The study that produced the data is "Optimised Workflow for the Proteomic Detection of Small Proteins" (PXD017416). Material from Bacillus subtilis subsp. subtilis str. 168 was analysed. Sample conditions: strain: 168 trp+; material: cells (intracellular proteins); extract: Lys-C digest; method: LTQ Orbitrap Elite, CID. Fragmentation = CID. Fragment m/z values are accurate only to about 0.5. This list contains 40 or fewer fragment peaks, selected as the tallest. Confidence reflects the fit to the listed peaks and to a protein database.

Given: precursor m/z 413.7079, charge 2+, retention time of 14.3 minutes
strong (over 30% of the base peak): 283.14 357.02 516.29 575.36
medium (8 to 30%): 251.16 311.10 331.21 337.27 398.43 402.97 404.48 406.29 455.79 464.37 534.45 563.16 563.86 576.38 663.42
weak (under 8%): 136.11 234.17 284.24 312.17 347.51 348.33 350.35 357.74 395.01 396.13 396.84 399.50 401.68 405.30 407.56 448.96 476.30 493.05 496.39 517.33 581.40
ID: YFGQPSK
How sure: 90%
Alternative assignments: none
PTMs: none; Elemental formula: C39H55N9O11; Calculated monoisotopic mass: 825.4021 Da; Error: -1.0 ppm; Explained intensity: 46%; Bonds covered: 4 of 6; Organism: Bacillus subtilis; Observed mass: 825.401 Da; Cleavage: one end was not made by the enzyme
Annotated peaks: 516.29 (y5), 283.14 (a2), 575.36 (b5-H2O), 311.10 (b2), 663.42 (y6), 576.38 (b5-H2O 13C), 331.21 (y3), 517.33 (y5 13C), 234.17 (y2)